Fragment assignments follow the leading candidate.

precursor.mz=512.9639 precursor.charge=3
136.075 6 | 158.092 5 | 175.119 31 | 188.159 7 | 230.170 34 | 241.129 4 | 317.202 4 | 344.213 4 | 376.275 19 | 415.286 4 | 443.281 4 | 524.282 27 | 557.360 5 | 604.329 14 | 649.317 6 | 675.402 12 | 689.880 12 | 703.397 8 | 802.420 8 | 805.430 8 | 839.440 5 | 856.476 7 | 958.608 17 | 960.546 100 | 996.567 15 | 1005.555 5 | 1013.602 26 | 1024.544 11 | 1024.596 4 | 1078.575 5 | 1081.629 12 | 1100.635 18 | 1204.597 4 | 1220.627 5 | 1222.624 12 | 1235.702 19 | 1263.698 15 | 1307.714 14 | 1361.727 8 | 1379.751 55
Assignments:
136.075	imm Y
158.092	y1-17
175.119	y1
230.170	cleaved tag
524.282	y4
996.567	y6
1013.602	b5
1100.635	b6
1235.702	a7
1263.698	b7
Possible peptides: {"(tmt)-PVDK(tmt)DSYVR": 0.98}
Mods: a TMT 6/10/11-plex tag on the N-terminus and a TMT 6/10/11-plex tag on K4 | Formula: C63[13C]8H115N15[15N]2O20 | Monoisotopic mass: 1535.8713 Da | Mass error: -1.0 ppm | Intensity explained: 34% | From protein: APOBEC1 complementation factor (A1cf, Q5YD48) | Location: 303-311 | Organism: Mus musculus | Measured neutral mass: 1535.870 Da

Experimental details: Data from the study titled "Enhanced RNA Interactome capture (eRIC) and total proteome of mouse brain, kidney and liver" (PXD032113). Biological source: Mus musculus. Sample conditions: strain: C57BL/6J; genotype: wild type. Peptides were produced with trypsin as the protease. Acquisition instrument: Orbitrap Fusion Lumos.